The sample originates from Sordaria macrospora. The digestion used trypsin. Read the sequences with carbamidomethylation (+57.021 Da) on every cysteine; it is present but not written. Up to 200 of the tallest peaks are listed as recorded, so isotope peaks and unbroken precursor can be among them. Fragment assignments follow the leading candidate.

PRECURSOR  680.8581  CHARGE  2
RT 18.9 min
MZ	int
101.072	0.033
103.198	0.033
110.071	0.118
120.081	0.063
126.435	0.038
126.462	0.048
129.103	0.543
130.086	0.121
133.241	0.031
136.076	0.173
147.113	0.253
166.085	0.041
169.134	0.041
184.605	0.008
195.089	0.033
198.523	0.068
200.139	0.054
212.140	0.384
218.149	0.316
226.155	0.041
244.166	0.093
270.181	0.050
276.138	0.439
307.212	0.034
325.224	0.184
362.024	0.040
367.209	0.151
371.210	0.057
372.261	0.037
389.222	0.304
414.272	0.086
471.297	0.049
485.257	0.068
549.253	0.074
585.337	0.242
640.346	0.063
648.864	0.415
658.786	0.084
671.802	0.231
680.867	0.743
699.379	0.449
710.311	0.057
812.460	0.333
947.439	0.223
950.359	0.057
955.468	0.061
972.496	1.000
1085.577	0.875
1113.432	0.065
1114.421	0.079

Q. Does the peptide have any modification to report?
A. Yes; oxidation on M1.

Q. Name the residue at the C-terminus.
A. The residue is lysine (K).

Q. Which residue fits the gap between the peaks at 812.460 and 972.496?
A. They sit 160.036 apart, and that matches cysteine (C) with carbamidomethylation (residue mass 160.031).

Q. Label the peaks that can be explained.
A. 129.103 y1-H2O, 130.086 y1-NH3, 147.113 y1, 200.139 y2-H2O, 212.140 b2-CH4SO, 218.149 y2, 276.138 b2, 325.224 b3-CH4SO, 371.210 b3-H2O, 389.222 b3, 414.272 y4, 471.297 y5, 485.257 b4-CH4SO, 549.253 b4, 585.337 y7, 648.864 precursor-CH4SO^2, 699.379 y8, 812.460 y9, 947.439 b9, 955.468 y10-NH3, 972.496 y10, 1085.577 y11

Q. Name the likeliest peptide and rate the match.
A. M[Oxidation]KLCLNGGGPVAK (99%)

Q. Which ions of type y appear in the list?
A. y1, y2, y4, y5, y7, y8, y9, y10 and y11.

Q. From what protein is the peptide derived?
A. AMP-dependent synthetase/ligase domain-containing protein (SMACR_01764, A0A8S9A0U6), residues 434 to 446.

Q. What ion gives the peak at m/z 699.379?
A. That peak, m/z 699.379, is y8: the last 8 residues (NGGGPVAK), charge 1+.